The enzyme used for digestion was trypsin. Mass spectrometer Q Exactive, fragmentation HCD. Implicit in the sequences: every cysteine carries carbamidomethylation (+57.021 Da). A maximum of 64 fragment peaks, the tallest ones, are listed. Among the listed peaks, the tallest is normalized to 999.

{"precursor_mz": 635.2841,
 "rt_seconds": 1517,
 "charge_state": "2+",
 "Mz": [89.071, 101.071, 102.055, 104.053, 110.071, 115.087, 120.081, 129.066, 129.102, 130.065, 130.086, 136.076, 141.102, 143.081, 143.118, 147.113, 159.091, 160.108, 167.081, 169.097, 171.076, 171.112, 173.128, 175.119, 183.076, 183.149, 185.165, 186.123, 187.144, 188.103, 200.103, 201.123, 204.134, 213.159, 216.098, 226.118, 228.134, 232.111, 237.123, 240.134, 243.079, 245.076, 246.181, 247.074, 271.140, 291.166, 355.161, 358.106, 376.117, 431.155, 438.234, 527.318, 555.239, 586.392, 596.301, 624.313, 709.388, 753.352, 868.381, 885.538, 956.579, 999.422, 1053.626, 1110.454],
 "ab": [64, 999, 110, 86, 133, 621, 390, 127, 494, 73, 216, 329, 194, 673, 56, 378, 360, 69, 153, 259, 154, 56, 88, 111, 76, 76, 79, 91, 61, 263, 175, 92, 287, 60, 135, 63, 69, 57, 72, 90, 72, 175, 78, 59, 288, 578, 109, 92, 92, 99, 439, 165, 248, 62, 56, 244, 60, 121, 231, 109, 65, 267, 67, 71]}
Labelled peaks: imm Q = 101.071 | imm E = 102.055 | imm M = 104.053 | a2 = 115.087 | imm F = 120.081 | y1-H2O = 129.102 | y1-NH3 = 130.086 | b2 = 143.081 | y1 = 147.113 | imm W = 159.091 | y2-H2O = 186.123 | int AQ = 200.103 | y2 = 204.134 | int DE = 245.076 | int MD = 247.074 | b3 = 271.140 | y3 = 291.166 | int MDE-H2O = 358.106 | int MDE = 376.117 | int DEW = 431.155 | y4 = 438.234 | y9-H2O²⁺ = 555.239 | y5 = 624.313 | y6 = 753.352 | y7 = 868.381 | y8 = 999.422 | y9-NH3 = 1110.454
Sequence: AAQMDEWFSGK - firm
Molecular formula: C56H80N14O18S | Error: +3.2 ppm | Intensity explained: 67% | Bond coverage: 9 of 10 | Neutral mass: 1268.554 Da | Residues the ladder does not order: none